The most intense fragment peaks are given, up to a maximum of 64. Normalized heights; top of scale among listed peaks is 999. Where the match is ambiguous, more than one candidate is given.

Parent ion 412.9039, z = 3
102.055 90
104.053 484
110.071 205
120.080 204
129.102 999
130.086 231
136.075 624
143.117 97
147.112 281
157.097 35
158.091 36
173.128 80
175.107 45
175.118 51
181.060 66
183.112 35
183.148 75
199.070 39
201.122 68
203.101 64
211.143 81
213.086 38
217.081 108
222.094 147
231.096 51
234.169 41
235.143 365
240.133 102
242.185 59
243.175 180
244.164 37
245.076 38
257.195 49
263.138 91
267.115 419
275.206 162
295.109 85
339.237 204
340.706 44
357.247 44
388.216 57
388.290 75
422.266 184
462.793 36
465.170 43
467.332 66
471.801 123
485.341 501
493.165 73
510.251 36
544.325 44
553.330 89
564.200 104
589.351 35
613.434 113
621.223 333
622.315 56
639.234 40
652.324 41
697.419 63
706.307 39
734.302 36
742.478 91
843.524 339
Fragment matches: 147.112 y1 +K, 275.206 y2 +K, 388.290 y3 +L, 485.341 y4 +P, 243.175 y4^2, 613.434 y5 +K, 742.478 y6 +E, 843.524 y7 +T, 422.266 y7^2, 471.801 y8^2 +V, 553.330 y9^2 +Y, 295.109 b2 +MY, 129.102 y1-H2O, 130.086 y1-NH3, 257.195 y2-H2O, 467.332 y4-H2O, 462.793 y8-H2O^2, 544.325 y9-H2O^2, 267.115 a2, 173.128 internal VT-CO, 183.112 internal VT-H2O, 183.148 internal PL-CO, 201.122 internal VT, 203.101 internal TE-CO, 211.143 internal PL, 213.086 internal TE-H2O, 231.096 internal TE, 235.143 internal YV-CO, 242.185 internal LK, 263.138 internal YV, 339.237 internal KPL, 102.055 imm E, 104.053 imm M, 136.075 imm Y
Proposed peptide: MYVTEKPLKK - near certain
Molecular formula: C57H97N13O15S
Theoretical neutral mass: 1235.6948 Da
Explained intensity: 74%
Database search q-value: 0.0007
Protein: Gelsolin-like protein 1 (LOC116300251, A0A6P8IEX9)
Neutral mass: 1235.690 Da

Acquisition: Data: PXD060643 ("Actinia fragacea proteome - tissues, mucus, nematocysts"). Derived from Actinia fragacea. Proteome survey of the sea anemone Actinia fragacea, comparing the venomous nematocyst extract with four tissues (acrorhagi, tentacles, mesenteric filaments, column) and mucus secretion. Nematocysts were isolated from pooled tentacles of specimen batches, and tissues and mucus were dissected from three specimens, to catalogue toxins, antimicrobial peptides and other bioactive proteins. Sample conditions: extract: SDT buffer protein extract, trypsin digest. Digestion protease: trypsin. Peptides were fragmented with HCD and the spectra were recorded on Q Exactive HF.